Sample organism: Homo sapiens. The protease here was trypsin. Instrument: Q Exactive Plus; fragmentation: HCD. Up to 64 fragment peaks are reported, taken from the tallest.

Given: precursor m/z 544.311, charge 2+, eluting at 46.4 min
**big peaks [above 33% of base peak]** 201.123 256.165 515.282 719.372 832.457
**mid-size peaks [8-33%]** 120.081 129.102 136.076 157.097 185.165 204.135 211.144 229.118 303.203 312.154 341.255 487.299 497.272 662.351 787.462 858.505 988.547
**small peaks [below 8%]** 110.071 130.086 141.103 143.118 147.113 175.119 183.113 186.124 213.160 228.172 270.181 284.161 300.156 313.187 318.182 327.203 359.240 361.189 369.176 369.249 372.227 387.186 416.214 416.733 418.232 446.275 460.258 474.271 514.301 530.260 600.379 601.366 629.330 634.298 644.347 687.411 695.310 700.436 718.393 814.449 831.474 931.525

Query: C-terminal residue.
The residue is lysine (K).

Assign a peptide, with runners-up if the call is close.
VGVIGFPN(deam)VGK (confidence 99%)

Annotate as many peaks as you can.
120.081 -> imm F, 129.102 -> a(2), 130.086 -> y(1)-NH3, 147.113 -> y(1), 157.097 -> b(2), 185.165 -> internal VI-CO, 186.124 -> y(2)-H2O, 204.135 -> y(2), 213.160 -> internal VI, 228.172 -> a(3), 256.165 -> b(3), 270.181 -> internal GVI, 303.203 -> y(3), 312.154 -> internal PN(deam)V, 318.182 -> internal IGF, 327.203 -> internal GVIG, 341.255 -> a(4), 369.176 -> internal PN(deam)VG, 369.249 -> b(4), 416.733 -> y(8)^2, 418.232 -> y(4), 515.282 -> y(5), 662.351 -> y(6), 719.372 -> y(7), 832.457 -> y(8), 931.525 -> y(9), 988.547 -> y(10)

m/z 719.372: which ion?
mz=719.372; ion=y(7); description=the last 7 residues (GFPNVGK), charge 1+